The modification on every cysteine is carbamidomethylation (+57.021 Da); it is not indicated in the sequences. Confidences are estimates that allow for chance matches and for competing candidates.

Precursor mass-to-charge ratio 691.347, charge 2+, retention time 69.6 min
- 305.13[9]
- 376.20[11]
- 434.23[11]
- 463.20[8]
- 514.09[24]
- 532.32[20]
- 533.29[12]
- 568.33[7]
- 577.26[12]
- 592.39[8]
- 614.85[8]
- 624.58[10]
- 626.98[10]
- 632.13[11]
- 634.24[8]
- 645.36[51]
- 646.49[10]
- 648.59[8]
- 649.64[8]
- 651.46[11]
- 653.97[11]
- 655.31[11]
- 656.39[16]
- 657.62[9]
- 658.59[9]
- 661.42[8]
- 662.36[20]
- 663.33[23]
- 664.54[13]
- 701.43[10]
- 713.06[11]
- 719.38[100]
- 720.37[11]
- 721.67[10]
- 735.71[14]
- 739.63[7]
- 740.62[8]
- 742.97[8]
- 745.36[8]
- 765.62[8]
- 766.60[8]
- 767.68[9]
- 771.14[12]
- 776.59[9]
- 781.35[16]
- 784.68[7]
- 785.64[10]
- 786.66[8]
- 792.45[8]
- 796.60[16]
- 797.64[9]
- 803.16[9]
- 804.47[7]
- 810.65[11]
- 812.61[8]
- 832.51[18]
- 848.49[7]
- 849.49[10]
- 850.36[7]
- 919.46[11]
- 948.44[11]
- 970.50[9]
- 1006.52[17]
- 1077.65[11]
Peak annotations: y3 = 305.13, y4 = 434.23, y5 = 533.29, y6 = 662.36, y7 = 719.38, y8 = 832.51, y9 = 919.46, y10 = 1006.52, y11++ = 577.26, b3 = 376.20, b4 = 463.20, b6 = 663.33, b8 = 849.49, b9 = 948.44, b10 = 1077.65, y11-H2O++ = 568.33, b5-H2O = 532.32, b6-H2O or y6-NH3 = 645.36
Suggested sequence: (fo)-SLFSSIGEVESAK (moderate, 70%); or S(fo)LFSSIGEVESAK (very weak, 15%)
Protein: ELAV-like protein 1 (Elavl1, P70372) | Species: Mus musculus | Measured neutral mass: 1380.679 Da

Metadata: Species in the dataset: Mus musculus and Rattus norvegicus. Conditions of this sample: material: brain membrane fraction; treatment: affinity purification with anti-GBRG2; method: Orbitrap Elite, CID top10. Digest: trypsin. For these spectra the fragmentation method was CID. Fragment masses are of low resolution, good to about 0.5 m/z.